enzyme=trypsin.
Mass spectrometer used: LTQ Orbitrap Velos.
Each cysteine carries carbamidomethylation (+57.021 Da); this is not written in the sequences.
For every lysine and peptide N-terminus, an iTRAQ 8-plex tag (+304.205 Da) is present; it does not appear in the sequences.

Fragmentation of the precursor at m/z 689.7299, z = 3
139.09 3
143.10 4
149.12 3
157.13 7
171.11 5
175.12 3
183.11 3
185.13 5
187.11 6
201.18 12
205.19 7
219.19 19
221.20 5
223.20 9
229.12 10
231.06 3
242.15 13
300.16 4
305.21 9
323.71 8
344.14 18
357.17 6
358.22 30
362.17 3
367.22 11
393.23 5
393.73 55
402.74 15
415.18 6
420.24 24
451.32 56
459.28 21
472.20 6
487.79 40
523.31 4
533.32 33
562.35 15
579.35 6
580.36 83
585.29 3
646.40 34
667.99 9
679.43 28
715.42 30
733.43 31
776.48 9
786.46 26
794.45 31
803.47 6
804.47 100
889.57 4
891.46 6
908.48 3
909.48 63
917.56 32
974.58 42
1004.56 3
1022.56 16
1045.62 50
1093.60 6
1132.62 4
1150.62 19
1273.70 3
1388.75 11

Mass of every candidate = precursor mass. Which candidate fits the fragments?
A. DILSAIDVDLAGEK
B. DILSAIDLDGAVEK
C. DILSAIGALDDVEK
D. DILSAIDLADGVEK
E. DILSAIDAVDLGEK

It is C, DILSAIGALDDVEK.

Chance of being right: 0.99
Peak identities: b5 = 804.47; y2 = 580.36; y5 = 909.48; y1 = 451.32; b8 = 1045.62; b7 = 974.58; b3 = 646.40; b2 = 533.32; b6 = 917.56; y4 = 794.45; b4 = 733.43; b4-H2O = 715.42; y3 = 679.43; b5-H2O = 786.46; b1 = 420.24; y8 = 1150.62; internal-LDD = 344.14; y6 = 1022.56; y2-H2O = 562.35; internal-AIG = 242.15; b11 = 1388.75; internal-LD = 229.12; a5 = 776.48; tag ion = 305.21; internal-AI-CO = 157.13; internal-GALD = 357.17; internal-ALDD = 415.18; y7 = 1093.60; y5-H2O = 891.46; internal-AI = 185.13; internal-IG = 171.11; internal-ALD = 300.16; y8-H2O = 1132.62; internal-DD = 231.06; y6-H2O = 1004.56